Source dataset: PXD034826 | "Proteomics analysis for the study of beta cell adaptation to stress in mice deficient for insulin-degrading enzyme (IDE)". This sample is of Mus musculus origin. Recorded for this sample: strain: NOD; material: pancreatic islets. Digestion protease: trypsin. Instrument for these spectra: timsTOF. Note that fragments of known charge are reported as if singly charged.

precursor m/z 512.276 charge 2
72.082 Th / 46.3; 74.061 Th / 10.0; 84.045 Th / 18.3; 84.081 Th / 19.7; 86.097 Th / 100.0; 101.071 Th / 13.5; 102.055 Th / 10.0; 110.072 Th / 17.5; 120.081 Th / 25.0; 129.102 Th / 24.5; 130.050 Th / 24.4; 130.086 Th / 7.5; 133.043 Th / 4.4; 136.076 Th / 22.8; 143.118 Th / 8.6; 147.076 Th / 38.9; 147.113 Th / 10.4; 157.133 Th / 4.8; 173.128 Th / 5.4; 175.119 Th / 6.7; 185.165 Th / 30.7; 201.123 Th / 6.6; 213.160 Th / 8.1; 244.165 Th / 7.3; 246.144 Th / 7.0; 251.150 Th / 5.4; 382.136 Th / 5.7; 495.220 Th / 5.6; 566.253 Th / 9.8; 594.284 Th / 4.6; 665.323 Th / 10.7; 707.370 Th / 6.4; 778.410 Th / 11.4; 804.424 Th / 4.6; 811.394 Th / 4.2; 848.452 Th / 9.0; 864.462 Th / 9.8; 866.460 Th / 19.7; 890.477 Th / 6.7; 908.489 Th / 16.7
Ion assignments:
y1: 147.08
y2: 246.14
y7: 811.39
b2: 213.16
b5: 594.28
b6: 707.37
b7: 778.41
y1-NH3: 130.05
y6-NH3: 665.32
a2: 185.17
internal-HL: 251.15
internal-EDH: 382.14
internal-EDHL: 495.22
immonium V: 72.08
immonium E-H2O: 84.05
immonium L/I: 86.10
immonium Q: 101.07
immonium E: 102.06
immonium H: 110.07
Ranked matches: {"LVEDHLAVQ": "98%"}
Elemental formula: C45H74N12O15
Calculated mass: 1022.5397 Da
Bond coverage: 5 of 8
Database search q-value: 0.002
Residues the ladder does not order: L1-V2, E3-H5